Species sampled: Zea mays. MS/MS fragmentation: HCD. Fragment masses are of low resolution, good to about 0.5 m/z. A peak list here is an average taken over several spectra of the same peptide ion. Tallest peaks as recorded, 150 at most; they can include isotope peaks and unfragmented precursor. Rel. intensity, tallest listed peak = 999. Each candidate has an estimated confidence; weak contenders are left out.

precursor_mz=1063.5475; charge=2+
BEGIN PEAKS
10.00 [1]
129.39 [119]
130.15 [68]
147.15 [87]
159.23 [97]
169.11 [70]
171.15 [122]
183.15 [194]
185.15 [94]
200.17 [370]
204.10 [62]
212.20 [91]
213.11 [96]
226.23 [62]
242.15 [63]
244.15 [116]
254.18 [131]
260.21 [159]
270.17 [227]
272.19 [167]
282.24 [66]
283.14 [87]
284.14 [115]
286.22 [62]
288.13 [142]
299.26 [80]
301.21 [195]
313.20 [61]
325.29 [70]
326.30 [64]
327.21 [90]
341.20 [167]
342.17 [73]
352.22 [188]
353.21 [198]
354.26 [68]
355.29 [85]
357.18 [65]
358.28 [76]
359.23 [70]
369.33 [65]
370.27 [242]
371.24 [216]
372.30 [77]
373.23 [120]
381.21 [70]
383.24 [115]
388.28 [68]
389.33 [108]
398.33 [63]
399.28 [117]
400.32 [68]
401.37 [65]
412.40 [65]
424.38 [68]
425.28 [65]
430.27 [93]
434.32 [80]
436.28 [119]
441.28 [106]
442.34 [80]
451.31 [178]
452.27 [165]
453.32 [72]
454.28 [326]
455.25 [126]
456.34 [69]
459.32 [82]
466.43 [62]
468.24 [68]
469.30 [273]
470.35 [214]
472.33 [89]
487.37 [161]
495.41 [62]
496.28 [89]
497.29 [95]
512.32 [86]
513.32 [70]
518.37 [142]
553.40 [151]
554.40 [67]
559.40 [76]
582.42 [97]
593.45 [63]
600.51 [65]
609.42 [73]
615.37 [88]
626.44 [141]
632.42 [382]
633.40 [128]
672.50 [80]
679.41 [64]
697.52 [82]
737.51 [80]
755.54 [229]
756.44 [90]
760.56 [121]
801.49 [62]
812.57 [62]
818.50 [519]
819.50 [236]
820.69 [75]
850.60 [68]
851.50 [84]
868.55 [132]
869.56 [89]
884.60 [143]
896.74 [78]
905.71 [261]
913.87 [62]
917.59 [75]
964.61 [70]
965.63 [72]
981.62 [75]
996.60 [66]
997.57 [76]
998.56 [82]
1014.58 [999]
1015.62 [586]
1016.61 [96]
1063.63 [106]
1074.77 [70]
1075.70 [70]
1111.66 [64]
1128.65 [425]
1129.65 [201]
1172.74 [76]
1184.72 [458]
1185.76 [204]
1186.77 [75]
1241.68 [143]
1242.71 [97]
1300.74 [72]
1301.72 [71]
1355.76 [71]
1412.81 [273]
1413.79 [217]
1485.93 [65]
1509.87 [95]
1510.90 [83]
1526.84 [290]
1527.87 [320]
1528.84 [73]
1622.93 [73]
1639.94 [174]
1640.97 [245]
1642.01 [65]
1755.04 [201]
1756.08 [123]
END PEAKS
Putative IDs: {"AQTSVINGNLNPVWNEELK": 0.99}
PTMs: none; Calculated monoisotopic mass: 2125.0804 Da; Intensity explained: 44%; Order not shown by the fragments: A1-Q2
Fragment annotation: 147.15 (y1), 159.23 (immonium W), 183.15 (b2-NH3), 200.17 (b2), 260.21 (y2), 283.14 (b3-H2O), 284.14 (b3-NH3), 301.21 (b3), 370.27 (b4-H2O), 388.28 (b4), 389.33 (y3), 459.32 (a5), 469.30 (b5-H2O), 487.37 (b5), 518.37 (y4), 582.42 (b6-H2O), 600.51 (b6), 615.37 (y5-NH3), 632.42 (y5), 633.40 (y5 13C), 697.52 (b7-NH3), 801.49 (y6-NH3), 818.50 (y6), 819.50 (y6 13C), 868.55 (b9-NH3), 869.56 (b9-NH3 13C), 917.59 (y7), 981.62 (b10-NH3), 996.60 (y8-H2O), 997.57 (y8-NH3), 998.56 (b10), 1014.58 (y8), 1015.62 (y8 13C), 1111.66 (y9-NH3), 1128.65 (y9), 1129.65 (y9 13C), 1241.68 (y10), 1242.71 (y10 13C), 1355.76 (y11), 1412.81 (y12), 1413.79 (y12 13C), 1526.84 (y13), 1527.87 (y13 13C), 1622.93 (y14-NH3), 1639.94 (y14)